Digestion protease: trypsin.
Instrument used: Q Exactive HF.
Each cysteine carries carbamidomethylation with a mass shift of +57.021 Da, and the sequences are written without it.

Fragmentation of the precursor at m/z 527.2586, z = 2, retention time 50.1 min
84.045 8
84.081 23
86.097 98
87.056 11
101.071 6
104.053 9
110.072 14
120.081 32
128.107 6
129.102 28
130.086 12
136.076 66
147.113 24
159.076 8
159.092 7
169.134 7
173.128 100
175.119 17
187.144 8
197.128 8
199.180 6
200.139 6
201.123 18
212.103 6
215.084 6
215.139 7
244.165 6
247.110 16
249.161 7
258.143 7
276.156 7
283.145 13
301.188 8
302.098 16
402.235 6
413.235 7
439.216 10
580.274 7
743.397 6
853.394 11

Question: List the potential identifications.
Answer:
- SLDADLYEK - high, 99%

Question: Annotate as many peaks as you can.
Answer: y1 at 147.11, y2 at 276.16, y3 at 439.22, y7 at 853.39, b2 at 201.12, y1-H2O at 129.10, y1-NH3 at 130.09, y2-H2O at 258.14, a2 at 173.13, internal DAD at 302.10, immonium E-H2O at 84.05, immonium K-NH3 at 84.08, immonium L/I at 86.10, immonium Y at 136.08

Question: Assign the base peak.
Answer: m/z 173.128 is labelled a2, which refers to the first 2 residues (SL), charge 1+, minus CO.

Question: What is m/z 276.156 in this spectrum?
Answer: The peak at m/z 276.156 is the ion y2, which here means the last 2 residues (EK), charge 1+.

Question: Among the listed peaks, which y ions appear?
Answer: y1, y2, y3 and y7.

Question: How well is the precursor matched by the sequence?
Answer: The expected m/z is 527.2586, making the error 0.0 ppm.